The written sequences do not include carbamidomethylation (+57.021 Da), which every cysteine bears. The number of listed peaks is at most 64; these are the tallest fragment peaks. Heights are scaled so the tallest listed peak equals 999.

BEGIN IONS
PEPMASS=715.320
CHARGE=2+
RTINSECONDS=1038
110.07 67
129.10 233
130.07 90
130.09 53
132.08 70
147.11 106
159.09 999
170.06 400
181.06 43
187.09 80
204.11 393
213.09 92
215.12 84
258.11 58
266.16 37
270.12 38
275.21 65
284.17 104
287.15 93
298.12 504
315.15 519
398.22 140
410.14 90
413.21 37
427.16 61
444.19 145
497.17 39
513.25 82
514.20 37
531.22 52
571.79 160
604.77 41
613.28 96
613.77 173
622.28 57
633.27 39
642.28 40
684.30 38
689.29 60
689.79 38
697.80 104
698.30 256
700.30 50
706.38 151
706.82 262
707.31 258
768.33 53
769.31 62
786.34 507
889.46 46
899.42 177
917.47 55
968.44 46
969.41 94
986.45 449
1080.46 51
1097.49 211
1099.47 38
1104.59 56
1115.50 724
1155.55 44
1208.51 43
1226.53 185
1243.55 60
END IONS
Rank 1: WQESLSGEDNHK [0.99]
PTMs: none
Explained intensity: 64%
Bonds covered: 9 of 11
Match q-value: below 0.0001
Residues whose order the peaks leave open: S6-E8
Fragment assignments:
  147.11 y(1)
  284.17 y(2)
  398.22 y(3)
  513.25 y(4)
  786.34 y(7)
  899.42 y(8)
  986.45 y(9)
  1115.50 y(10)
  1243.55 y(11)
  622.28 y(11)^2+
  315.15 b(2)
  444.19 b(3)
  531.22 b(4)
  129.10 y(1)-18
  130.09 y(1)-17
  266.16 y(2)-18
  768.33 y(7)-18
  769.31 y(7)-17
  968.44 y(9)-18
  1097.49 y(10)-18
  1226.53 y(11)-17
  613.28 y(11)-18^2+
  613.77 y(11)-17^2+
  298.12 b(2)-17
  427.16 b(3)-17
  633.27 b(11)-18^2+
  287.15 a(2)
  258.11 int QE
  110.07 imm H
  159.09 imm W

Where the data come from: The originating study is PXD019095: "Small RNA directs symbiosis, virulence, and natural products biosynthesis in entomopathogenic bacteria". Organism(s): Photorhabdus laumondii. The protein sample was treated with trypsin for digestion. Data were collected on Q Exactive.